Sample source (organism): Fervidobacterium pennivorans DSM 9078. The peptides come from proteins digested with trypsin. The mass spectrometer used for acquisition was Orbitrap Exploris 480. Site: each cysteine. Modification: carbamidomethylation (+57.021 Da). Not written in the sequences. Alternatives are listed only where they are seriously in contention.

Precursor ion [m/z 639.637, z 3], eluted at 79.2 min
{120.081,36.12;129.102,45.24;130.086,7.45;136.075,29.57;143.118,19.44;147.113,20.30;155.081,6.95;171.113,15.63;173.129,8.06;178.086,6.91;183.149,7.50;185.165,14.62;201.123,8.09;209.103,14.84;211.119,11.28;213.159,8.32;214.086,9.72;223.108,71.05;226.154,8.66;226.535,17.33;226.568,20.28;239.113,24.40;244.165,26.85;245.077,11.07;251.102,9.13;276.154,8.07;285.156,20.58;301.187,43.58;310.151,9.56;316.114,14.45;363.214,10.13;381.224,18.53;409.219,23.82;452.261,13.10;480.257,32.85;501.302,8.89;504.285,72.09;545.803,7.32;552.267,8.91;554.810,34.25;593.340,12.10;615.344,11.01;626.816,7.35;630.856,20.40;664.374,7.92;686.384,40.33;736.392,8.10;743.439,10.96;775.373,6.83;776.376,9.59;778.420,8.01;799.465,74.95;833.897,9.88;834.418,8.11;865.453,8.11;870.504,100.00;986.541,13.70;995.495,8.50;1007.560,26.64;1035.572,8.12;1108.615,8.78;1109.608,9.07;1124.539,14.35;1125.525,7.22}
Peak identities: y1 = 147.113 | y2 = 276.154 | y4 = 552.267 | y6 = 736.392 | y9 = 995.495 | y10 = 1124.539 | y11++ = 626.816 | y14++ = 776.376 | y15++ = 833.897 | b2 = 251.102 | y1-H2O = 129.102 | y1-NH3 = 130.086 | b7-H2O = 775.373 | a2 = 223.108 | int. DEA = 316.114 | Imm-F = 120.081 | Imm-Y = 136.075
Likeliest peptide: SYDEAVKEGAMALFEEK, probability 0.99
Modified residues: none | Chemical formula: C84H129N19O30S | Monoisotopic mass: 1915.8873 Da | Bond coverage: 9 of 16 | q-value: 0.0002 | Measured neutral mass: 1915.889 Da | Residues whose order the peaks leave open: S1-Y2, E4-V6, G9-M11, A12-L13, F14-E15